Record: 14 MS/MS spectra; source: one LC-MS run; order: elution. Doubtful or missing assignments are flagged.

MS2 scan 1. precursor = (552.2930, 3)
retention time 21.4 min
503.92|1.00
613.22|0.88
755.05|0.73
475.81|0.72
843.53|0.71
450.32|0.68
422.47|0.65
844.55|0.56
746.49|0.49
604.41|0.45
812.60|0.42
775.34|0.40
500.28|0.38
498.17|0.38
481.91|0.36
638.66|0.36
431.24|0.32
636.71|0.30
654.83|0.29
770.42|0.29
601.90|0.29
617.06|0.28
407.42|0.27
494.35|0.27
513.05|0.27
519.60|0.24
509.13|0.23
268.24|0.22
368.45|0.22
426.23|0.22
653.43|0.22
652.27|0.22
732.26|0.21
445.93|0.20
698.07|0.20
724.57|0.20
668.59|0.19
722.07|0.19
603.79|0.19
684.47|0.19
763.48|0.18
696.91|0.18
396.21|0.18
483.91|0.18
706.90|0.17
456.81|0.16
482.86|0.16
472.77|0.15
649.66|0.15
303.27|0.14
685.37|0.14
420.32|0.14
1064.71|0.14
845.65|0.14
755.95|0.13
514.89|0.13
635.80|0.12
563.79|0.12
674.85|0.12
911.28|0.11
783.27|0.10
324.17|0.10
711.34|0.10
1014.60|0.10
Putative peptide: [Formyl]-KGHVSFKPSLDQQR (prob. 0.45) / KGHVSFK[Formyl]PSLDQQR (prob. 0.15) / KGHVS[Formyl]FKPSLDQQR (prob. 0.15) / K[Formyl]GHVSFKPSLDQQR (prob. 0.15)
Ions assigned (top candidate):
303.27,y2
422.47,y7^2+
431.24,y3
450.32,b4
613.22,b11^2+
684.47,b6
746.49,y6
812.60,b7
843.53,y7

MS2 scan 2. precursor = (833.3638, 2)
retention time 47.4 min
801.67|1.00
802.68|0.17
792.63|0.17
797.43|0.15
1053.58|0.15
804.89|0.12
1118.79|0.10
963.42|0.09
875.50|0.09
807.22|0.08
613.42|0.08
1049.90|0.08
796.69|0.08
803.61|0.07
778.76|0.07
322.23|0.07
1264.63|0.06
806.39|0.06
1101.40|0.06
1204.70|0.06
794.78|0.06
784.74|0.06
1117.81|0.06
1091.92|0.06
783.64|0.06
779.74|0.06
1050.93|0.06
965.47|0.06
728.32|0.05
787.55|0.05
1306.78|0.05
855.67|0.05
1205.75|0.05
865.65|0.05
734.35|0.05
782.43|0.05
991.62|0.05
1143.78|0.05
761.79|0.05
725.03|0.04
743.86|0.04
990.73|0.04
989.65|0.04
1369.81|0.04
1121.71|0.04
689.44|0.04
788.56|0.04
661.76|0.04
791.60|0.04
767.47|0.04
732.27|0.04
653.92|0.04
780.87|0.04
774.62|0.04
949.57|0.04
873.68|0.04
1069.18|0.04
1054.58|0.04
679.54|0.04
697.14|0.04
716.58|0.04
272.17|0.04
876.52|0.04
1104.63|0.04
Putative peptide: [Formyl]-NFATSNKM[Oxidation]DMTFSK (prob. 0.35)
Ions assigned:
272.17,b2-H2O
613.42,y5
728.32,y6
791.60,b7
875.50,y7
876.52,y7 M+1
1053.58,b9
1054.58,b9 M+1
1204.70,y10
1205.75,y10 M+1

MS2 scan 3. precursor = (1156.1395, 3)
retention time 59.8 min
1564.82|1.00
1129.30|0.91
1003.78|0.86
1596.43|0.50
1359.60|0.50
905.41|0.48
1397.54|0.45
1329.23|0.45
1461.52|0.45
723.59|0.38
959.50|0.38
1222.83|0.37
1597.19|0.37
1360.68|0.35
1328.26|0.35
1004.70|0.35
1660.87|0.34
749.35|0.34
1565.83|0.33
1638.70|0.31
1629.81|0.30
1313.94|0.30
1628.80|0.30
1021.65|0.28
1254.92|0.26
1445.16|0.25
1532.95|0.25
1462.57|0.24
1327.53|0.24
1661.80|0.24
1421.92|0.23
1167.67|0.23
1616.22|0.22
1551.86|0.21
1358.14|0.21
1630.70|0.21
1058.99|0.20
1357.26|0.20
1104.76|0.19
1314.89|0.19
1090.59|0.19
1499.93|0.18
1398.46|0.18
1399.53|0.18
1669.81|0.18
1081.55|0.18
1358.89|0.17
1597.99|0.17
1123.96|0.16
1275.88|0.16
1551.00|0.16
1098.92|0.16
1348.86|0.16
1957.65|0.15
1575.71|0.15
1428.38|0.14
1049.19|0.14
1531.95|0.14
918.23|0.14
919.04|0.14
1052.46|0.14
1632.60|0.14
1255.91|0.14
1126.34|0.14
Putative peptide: C[Pyro-carbamidomethyl]NM[Oxidation]GYEYSERGDAVC[Carbamidomethyl]TESGWRPLPSC[Carbamidomethyl]EEK (prob. 0.70)
Ions assigned:
723.59,y12^2+
749.35,y6
905.41,y23^3+
959.50,y8
1003.78,y17^2+
1021.65,y26^3+ or b26^3+
1167.67,y20^2+ or b20-H2O^2+
1254.92,b21^2+
1275.88,y22^2+
1357.26,y23^2+
1359.60,b23^2+
1421.92,y24^2+
1461.52,b12
1462.57,b12 M+1
1531.95,y26^2+ or b26^2+
1596.43,b27^2+
1660.87,b28^2+

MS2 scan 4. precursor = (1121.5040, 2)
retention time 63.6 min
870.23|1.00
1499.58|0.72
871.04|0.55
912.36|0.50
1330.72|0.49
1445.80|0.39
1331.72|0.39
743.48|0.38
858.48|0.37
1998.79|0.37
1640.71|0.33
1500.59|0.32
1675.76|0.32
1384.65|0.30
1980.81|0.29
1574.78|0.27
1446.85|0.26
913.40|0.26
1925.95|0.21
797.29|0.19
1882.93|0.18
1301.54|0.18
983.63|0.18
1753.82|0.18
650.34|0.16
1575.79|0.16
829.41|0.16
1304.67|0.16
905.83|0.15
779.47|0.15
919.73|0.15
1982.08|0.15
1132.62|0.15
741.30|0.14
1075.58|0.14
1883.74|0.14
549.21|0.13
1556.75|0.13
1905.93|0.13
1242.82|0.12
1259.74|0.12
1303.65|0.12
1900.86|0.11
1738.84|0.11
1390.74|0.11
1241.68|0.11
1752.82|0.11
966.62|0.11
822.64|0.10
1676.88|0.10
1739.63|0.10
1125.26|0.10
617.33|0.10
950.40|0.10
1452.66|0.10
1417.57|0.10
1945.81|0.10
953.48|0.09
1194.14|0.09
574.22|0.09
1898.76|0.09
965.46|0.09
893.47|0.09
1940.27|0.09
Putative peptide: [Formyl]-KC[Carbamidomethyl]SYTEDAQC[Carbamidomethyl]IDGTIEVPK (prob. 0.70) / K[Formyl]C[Carbamidomethyl]SYTEDAQC[Carbamidomethyl]IDGTIEVPK (prob. 0.15)
Ions assigned (top candidate):
549.21,b4-H2O
650.34,b5-H2O
743.48,y7
797.29,b6
829.41,b14^2+ or y15-H2O^2+
858.48,y8
912.36,b7
913.40,b7 M+1
950.40,b16^2+
965.46,b8-H2O
1241.68,y11-H2O
1259.74,y11
1330.72,y12
1331.72,y12 M+1
1384.65,b11
1445.80,y13
1446.85,y13 M+1
1499.58,b12
1500.59,b12 M+1
1556.75,y14-H2O or b13
1574.78,y14
1575.79,y14 M+1
1675.76,y15
1676.88,y15 M+1
1752.82,b15-H2O
1753.82,b15-NH3
1925.95,y17
1980.81,b17-H2O
1998.79,b17

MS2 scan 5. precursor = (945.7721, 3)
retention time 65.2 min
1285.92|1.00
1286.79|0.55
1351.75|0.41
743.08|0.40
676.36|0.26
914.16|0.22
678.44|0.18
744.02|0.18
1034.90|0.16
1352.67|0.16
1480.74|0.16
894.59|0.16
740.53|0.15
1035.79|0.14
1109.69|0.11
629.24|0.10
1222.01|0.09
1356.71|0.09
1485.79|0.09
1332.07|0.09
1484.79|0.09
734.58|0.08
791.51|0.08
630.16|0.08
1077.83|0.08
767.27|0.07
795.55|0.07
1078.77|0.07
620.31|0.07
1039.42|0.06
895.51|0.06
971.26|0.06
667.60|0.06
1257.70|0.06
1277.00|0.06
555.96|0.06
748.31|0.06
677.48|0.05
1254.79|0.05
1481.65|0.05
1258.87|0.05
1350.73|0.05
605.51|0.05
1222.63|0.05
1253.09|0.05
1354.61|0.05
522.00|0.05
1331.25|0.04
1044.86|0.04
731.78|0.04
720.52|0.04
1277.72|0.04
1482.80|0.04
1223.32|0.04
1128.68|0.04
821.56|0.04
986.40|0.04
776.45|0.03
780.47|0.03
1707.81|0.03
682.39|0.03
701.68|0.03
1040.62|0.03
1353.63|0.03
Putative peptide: KHQPQEFPTYVEPTNDEIC[Carbamidomethyl]EAFR (prob. 0.99)
Modified residues: carbamidomethylation on C19; Molecular formula: C125H183N33O41S; Share of listed intensity explained: 52%; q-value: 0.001
Ions assigned:
629.24,b10^2+
676.36,y11^2+
678.44,b11^2+
682.39,y5
743.08,b12^2+
748.31,b6
791.51,b13^2+
795.55,y6
971.26,y16^2+
1039.42,y8
1044.86,y17^2+
1077.83,b18^2+
1222.01,y20^2+ or b20^2+
1254.79,y10
1257.70,b21^2+
1285.92,y21^2+
1331.25,b22^2+
1351.75,y11
1352.67,y11 M+1
1480.74,y12
1481.65,y12 M+1
1484.79,b12
1485.79,b12 M+1

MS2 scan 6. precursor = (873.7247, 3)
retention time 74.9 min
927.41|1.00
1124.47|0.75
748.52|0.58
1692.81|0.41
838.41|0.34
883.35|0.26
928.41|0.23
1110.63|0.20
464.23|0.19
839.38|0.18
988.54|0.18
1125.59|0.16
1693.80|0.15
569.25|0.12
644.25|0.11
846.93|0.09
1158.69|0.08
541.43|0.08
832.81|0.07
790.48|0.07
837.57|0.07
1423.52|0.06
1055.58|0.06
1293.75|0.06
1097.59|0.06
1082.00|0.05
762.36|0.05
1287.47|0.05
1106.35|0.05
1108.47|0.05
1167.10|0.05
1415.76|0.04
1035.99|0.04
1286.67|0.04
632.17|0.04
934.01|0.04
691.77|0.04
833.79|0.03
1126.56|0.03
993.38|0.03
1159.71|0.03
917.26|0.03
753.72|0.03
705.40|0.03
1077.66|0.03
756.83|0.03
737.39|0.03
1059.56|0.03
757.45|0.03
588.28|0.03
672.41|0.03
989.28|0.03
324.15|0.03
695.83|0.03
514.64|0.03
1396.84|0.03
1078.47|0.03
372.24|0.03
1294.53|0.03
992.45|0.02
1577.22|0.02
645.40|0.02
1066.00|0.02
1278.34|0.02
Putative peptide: NGPMGPPGM[Oxidation]PGVPGPM[Dioxidation]GIPGEPGEEGR (prob. 0.30)
Ions assigned:
464.23,y9^2+
644.25,y6
645.40,y6 M+1
790.48,b17^2+
846.93,b18^2+
883.35,y18^2+
927.41,y9
928.41,y9 M+1
988.54,b21^2+
992.45,b11-NH3
1082.00,y22^2+
1097.59,y11
1108.47,b12
1110.63,y23^2+
1692.81,b18
1693.80,b18 M+1

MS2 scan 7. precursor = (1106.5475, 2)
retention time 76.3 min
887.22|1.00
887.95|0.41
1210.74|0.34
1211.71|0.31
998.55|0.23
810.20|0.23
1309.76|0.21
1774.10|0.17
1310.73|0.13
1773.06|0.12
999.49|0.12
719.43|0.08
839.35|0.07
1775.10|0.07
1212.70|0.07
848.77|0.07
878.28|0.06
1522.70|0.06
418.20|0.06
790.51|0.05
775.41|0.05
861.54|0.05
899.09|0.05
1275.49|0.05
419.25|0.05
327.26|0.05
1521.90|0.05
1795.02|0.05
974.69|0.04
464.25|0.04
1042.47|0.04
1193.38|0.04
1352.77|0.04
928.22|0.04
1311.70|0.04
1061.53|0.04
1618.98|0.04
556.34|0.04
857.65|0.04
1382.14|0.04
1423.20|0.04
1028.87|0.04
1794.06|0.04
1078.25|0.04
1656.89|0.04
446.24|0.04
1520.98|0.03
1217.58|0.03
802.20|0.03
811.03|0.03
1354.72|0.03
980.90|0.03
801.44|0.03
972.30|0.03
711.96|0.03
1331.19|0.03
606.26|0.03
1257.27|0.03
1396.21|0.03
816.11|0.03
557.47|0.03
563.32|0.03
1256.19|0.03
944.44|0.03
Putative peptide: [Formyl]-QLGLPGPPDVPDHAAYHPFR (prob. 0.85)
Modified residues: formylation on the N-terminus; Molecular formula: C102H146N28O28; Share of listed intensity explained: 60%; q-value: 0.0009
Ions assigned:
327.26,b3
556.34,y4
719.43,y5
790.51,y6
810.20,y14^2+
861.54,y7
887.22,y16^2+
972.30,y18^2+
974.69,a10
998.55,y8
999.49,y8 M+1
1028.87,y19^2+
1210.74,y10
1211.71,y10 M+1
1309.76,y11
1310.73,y11 M+1
1521.90,y13
1618.98,y14
1656.89,b16
1773.06,y16
1794.06,b17
1795.02,b17 M+1

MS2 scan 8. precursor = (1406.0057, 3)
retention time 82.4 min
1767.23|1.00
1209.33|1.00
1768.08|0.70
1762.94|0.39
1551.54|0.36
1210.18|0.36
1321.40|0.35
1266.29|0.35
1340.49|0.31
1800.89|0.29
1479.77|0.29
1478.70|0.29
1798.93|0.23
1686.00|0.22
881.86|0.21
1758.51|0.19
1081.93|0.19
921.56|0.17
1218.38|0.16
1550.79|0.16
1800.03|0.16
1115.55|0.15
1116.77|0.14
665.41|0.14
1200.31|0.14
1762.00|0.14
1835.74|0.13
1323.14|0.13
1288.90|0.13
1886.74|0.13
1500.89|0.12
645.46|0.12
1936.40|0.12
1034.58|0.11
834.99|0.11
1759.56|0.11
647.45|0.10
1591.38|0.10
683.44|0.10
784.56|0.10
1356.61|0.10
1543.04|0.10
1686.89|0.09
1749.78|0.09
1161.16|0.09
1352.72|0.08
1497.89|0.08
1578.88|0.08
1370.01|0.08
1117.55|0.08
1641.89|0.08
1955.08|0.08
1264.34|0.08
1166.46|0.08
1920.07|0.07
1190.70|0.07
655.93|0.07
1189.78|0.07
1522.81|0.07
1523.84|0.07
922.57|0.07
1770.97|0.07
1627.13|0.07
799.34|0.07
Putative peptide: TPFVTHPGYDTGNGIQLPGTSGQQPSVGQ[Deamidated]QMIFEEHGFR (prob. 0.40) / TPFVTHPGYDTGNGIQLPGTSGQQPSVGQQ[Deamidated]MIFEEHGFR (prob. 0.30)
Ions assigned (top candidate):
645.46,y5
647.45,y10^2+
665.41,b6-H2O
683.44,b6
921.56,y7
922.57,y7 M+1
1034.58,y8
1081.93,y19^2+
1115.55,b10
1161.16,y21^2+
1209.33,y22^2+
1266.29,y23^2+
1321.40,y24-H2O^2+
1479.77,y12
1500.89,y28^2+
1551.54,y29^2+
1578.88,y13
1686.00,b16
1686.89,b16 M+1
1758.51,y33-H2O^2+
1762.94,y15
1767.23,y33^2+
1770.97,a17
1798.93,b17
1800.03,b17 M+1
1886.74,y35^2+
1936.40,y36^2+

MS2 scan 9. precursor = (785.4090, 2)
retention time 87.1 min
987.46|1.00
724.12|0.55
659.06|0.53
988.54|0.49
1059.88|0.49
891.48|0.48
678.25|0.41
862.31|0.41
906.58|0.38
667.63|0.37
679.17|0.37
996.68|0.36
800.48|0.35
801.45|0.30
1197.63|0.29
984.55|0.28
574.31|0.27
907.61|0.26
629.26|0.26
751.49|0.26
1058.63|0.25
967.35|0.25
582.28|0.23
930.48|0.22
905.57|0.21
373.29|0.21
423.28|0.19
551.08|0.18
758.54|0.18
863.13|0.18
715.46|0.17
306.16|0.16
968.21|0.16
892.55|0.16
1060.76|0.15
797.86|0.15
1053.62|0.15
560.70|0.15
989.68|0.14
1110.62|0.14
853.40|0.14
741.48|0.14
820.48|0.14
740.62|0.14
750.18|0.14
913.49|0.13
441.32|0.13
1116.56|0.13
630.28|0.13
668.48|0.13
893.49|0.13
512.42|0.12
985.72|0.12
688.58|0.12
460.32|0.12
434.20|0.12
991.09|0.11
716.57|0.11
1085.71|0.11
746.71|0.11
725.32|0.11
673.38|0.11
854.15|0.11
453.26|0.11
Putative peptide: [Formyl]-VLSLAQEQVGGSPEK (prob. 0.75) / VLS[Formyl]LAQEQVGGSPEK (prob. 0.10)
Ions assigned (top candidate):
373.29,y3
423.28,b4-H2O
441.32,b4
460.32,y4
512.42,b5
574.31,y6
673.38,y7
741.48,a7
751.49,b7-H2O
801.45,y8
913.49,y9-NH3
930.48,y9
996.68,b9
1053.62,b10
1058.63,y10
1110.62,b11
1197.63,b12

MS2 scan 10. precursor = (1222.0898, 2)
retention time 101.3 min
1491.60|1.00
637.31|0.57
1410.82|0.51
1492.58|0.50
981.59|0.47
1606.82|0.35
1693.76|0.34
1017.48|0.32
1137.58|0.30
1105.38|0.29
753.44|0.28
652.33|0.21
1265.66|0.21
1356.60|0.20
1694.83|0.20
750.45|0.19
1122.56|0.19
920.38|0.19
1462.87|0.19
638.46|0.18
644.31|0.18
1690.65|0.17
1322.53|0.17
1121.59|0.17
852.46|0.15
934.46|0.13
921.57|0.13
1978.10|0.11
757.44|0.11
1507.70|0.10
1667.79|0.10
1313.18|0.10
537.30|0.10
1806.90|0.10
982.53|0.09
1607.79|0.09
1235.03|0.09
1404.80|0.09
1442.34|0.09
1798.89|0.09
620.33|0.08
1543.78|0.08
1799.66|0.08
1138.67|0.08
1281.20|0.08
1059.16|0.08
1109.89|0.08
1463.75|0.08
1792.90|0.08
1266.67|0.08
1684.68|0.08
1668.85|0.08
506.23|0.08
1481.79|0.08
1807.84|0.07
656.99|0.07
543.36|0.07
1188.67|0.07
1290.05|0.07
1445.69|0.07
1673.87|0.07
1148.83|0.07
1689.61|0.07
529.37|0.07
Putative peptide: [Formyl]-QGPVNLLSDPEQGVEVTGQYER (prob. 0.85)
Modified residues: formylation on the N-terminus; Molecular formula: C104H163N29O39; Share of listed intensity explained: 60%; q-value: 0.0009
Ions assigned:
506.23,b5-H2O
620.33,b6-NH3
637.31,b6
638.46,b6 M+1
652.33,y5
750.45,b7
753.44,y6
852.46,y7
934.46,b9-H2O
981.59,y8
982.53,y8 M+1
1017.48,y18^2+
1137.58,y10
1138.67,y10 M+1
1265.66,y11
1266.67,y11 M+1
1445.69,b14-NH3
1462.87,b14
1463.75,b14 M+1
1491.60,y13
1492.58,y13 M+1
1606.82,y14
1607.79,y14 M+1
1673.87,b16-NH3
1693.76,y15
1694.83,y15 M+1
1806.90,y16
1807.84,y16 M+1

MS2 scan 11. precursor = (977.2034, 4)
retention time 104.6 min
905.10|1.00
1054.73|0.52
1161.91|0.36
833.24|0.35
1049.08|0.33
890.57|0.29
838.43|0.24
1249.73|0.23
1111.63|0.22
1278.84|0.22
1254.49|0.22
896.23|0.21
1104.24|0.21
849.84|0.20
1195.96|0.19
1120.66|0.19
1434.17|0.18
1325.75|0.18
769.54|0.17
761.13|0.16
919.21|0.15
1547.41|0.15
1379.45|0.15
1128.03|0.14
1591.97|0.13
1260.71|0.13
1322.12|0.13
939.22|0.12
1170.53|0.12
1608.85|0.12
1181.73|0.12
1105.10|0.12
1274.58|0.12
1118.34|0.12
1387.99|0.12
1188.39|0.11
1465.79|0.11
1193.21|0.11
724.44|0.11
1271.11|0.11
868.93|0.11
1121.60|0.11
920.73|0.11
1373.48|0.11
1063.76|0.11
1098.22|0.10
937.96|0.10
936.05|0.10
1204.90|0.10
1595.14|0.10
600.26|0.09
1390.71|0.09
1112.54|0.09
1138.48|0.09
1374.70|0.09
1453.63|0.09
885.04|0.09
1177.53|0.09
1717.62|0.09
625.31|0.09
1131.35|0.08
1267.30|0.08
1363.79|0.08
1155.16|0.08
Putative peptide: QC[Carbamidomethyl]FSSC[Carbamidomethyl]HMPLTGYEVWLGTLFQNPQHGEPSLQR as its M+1 isotope (prob. 0.90)
Modified residues: carbamidomethylation on C2 and carbamidomethylation on C6; Molecular formula: C172H254N48O51S3; Share of listed intensity explained: 33%
Ions assigned:
600.26,y5
849.84,b14^2+
905.10,y16^2+
1049.08,b17^2+
1054.73,y18^2+
1104.24,y19^2+
1118.34,b9-NH3
1128.03,b19^2+
1278.84,y22^2+
1322.12,b22^2+
1379.45,b23^2+
1390.71,y12
1434.17,y25^2+

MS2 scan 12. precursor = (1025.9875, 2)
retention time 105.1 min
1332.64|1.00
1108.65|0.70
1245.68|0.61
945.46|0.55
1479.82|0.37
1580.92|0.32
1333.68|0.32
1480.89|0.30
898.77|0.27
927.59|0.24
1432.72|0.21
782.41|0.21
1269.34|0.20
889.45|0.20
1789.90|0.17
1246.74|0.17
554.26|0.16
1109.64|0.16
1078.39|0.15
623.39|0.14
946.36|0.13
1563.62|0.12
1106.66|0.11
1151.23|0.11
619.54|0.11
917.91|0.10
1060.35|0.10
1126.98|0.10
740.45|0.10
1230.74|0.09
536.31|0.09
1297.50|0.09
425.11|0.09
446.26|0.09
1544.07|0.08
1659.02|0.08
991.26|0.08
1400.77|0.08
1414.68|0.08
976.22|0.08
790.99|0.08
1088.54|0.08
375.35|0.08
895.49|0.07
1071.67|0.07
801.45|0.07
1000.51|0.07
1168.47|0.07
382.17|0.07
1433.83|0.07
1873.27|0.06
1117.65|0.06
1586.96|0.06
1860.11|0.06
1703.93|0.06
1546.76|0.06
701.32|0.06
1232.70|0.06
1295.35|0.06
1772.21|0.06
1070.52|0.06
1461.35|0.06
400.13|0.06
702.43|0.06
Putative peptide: no reliable match

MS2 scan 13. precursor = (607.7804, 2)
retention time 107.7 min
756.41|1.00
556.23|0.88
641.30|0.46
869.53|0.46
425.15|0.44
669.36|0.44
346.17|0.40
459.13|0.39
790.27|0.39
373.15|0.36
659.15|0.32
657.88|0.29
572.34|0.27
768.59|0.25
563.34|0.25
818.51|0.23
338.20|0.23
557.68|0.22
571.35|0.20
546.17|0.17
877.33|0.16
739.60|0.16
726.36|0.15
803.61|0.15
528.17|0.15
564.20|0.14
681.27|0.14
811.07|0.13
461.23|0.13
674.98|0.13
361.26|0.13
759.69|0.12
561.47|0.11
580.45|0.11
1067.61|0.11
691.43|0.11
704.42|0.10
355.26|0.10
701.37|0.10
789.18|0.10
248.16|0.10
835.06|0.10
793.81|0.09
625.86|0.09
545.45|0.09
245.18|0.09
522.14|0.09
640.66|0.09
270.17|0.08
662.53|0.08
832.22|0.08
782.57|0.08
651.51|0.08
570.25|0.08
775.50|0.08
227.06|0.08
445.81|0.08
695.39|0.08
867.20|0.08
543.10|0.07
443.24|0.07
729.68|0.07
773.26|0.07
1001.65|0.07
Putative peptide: [Formyl]-EGMLSIMSYR (prob. 0.90)
Modified residues: formylation on the N-terminus; Molecular formula: C51H83N13O17S2; Share of listed intensity explained: 49%; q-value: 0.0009
Ions assigned:
338.20,y2
346.17,b3
425.15,y3
459.13,b4
528.17,b5-H2O
546.17,b5
556.23,y4
641.30,b6-H2O
659.15,b6
669.36,y5
756.41,y6
773.26,b7-NH3
790.27,b7
869.53,y7
877.33,b8

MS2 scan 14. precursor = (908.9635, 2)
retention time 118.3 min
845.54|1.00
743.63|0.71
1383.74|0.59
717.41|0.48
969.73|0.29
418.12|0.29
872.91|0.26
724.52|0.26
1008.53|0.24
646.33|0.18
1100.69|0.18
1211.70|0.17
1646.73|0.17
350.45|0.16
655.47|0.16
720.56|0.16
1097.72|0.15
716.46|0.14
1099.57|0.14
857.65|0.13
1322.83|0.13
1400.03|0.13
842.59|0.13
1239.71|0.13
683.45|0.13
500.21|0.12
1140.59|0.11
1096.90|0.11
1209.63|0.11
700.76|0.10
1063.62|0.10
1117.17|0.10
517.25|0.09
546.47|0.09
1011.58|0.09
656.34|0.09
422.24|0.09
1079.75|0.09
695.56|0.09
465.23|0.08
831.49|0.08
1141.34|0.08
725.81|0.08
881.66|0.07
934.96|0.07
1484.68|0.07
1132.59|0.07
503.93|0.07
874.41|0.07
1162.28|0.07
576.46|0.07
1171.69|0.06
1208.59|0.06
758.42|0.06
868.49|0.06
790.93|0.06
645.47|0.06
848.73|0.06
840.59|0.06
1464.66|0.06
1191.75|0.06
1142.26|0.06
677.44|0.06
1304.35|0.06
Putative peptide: [Formyl]-MEEVEAMLLPETLKR (prob. 0.90)
Modified residues: formylation on the N-terminus; Molecular formula: C78H133N19O26S2; Share of listed intensity explained: 32%; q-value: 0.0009
Ions assigned:
418.12,b3
517.25,b4
646.33,b5
700.76,y12^2+
717.41,b6
743.63,y6
969.73,y8
1100.69,y9
1383.74,b12-H2O
1400.03,y12

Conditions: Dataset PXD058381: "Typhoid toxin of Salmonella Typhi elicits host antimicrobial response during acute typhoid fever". In terms of species, the sample is from Homo sapiens. Plasma proteomics of human participants challenged with wild-type toxigenic or toxin-negative Salmonella Typhi, compared with uninfected baseline samples. The study asks which host proteins are released in response to typhoid toxin during bacteraemia. Conditions of this sample: material: blood plasma, immunodepleted of 14 abundant proteins. Digestion protease: trypsin. How were the spectra acquired? On LTQ Orbitrap Elite, using CID. Fragments were measured at unit resolution, so match them within 0.5 m/z.